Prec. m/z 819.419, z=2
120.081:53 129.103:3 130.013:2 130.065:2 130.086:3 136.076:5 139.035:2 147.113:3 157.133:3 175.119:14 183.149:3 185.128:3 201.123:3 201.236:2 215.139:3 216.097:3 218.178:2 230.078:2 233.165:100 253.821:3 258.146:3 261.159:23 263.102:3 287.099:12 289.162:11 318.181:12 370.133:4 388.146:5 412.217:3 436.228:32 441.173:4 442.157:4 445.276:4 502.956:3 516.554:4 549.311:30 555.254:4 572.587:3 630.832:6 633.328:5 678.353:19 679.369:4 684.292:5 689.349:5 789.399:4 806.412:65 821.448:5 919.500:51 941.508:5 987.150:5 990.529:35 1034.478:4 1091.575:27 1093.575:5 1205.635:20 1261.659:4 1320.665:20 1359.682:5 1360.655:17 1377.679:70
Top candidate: FIGN[Deamidated]NTAIQEIFNR
Certainty: near certain
Modified residues: deamidation on N4 | Molecular formula: C73H112N20O23 | Calculated mass: 1636.8209 Da | Bond coverage: 12 of 13 | Source protein: Tubulin beta-1 chain (TUBB1, Q9H4B7) | Protein's organism: Homo sapiens | Order not shown by the fragments: F1-I2
Labelled peaks: 233.165 is a2 | 1377.679 is y12 | 806.412 is y6 | 120.081 is F immonium | 919.500 is y7 | 990.529 is y8 | 436.228 is y3 | 549.311 is y4 | 1091.575 is y9 | 261.159 is b2 | 1205.635 is y10 | 1320.665 is y11 | 678.353 is y5 | 1360.655 is y12-NH3 | 175.119 is y1 | 287.099 is internal-GN[Deamidated]N | 318.181 is b3 | 289.162 is y2 | 689.349 is y12(2+) | 1359.682 is y12-H2O | 388.146 is internal-GN[Deamidated]NT | 789.399 is y6-NH3 | 216.097 is internal-NT | 185.128 is internal-AI | 157.133 is internal-AI-CO | 230.078 is internal-N[Deamidated]N

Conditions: Organism of origin: Homo sapiens. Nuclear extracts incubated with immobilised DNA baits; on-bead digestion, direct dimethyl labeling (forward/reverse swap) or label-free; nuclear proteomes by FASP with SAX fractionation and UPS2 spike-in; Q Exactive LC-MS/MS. Sample details: material: peripheral blood mononuclear cell nuclear extract; treatment: none (nuclear proteome); extract: nuclear extract, FASP digest; method: label-free, SAX fractionation; fraction: SAX pH 5. Dissociation method: HCD.